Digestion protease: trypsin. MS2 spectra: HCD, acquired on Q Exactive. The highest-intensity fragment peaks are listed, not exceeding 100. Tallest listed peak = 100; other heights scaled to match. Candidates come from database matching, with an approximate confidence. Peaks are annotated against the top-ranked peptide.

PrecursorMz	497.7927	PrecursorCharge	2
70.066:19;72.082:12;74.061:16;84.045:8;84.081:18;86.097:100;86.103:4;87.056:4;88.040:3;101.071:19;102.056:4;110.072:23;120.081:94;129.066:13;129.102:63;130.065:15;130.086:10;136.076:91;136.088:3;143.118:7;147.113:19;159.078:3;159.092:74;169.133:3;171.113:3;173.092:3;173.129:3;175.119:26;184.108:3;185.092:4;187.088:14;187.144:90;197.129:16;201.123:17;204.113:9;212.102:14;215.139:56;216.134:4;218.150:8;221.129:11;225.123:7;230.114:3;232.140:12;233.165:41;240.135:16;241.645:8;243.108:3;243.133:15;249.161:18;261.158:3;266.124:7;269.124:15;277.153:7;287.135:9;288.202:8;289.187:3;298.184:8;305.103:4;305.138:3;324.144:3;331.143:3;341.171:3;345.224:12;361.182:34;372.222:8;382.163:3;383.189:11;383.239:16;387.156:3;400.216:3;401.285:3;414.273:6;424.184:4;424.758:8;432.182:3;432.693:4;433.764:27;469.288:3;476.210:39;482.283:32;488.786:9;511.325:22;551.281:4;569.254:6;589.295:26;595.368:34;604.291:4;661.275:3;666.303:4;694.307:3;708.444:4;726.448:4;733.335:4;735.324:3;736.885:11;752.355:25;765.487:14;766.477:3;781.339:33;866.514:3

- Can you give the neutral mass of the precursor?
  Using (m/z − 1.00728) × 2, the mass is 993.571 Da.

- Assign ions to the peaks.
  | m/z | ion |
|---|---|
| 175.12 | y1 |
| 232.14 | y2 |
| 345.22 | y3 |
| 482.28 | y4 |
| 595.37 | y5 |
| 298.18 | y5^2+ |
| 708.44 | y6 |
| 383.24 | y7^2+ |
| 866.51 | y8 |
| 433.76 | y8^2+ |
| 469.29 | y9^2+ |
| 129.07 | b2 |
| 230.11 | b3 |
| 287.14 | b4 |
| 400.22 | b5 |
| 424.76 | y8-H2O^2+ |
| 212.10 | b3-H2O |
| 269.12 | b4-H2O |
| 101.07 | a2 |
| 372.22 | a5 |
| 488.79 | precursor-H2O^2+ |
| 74.06 | Imm-T |
| 86.10 | Imm-L/I |
| 110.07 | Imm-H |

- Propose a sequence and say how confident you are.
  * GATGILHLGR | near certain, 99%

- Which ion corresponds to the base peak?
  m/z 86.097 is identified as Imm-L/I, representing the immonium ion of leucine or isoleucine.

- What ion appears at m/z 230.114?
  m/z 230.114 is due to b3, that is, the first 3 residues (GAT), charge 1+.

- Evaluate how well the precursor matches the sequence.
  The m/z calculates to 497.7933, so the error is -1.1 ppm.

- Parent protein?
  EF-hand domain-containing protein (PSYICH_LOCUS5232, A0A9P0CU40), residues 50 to 59.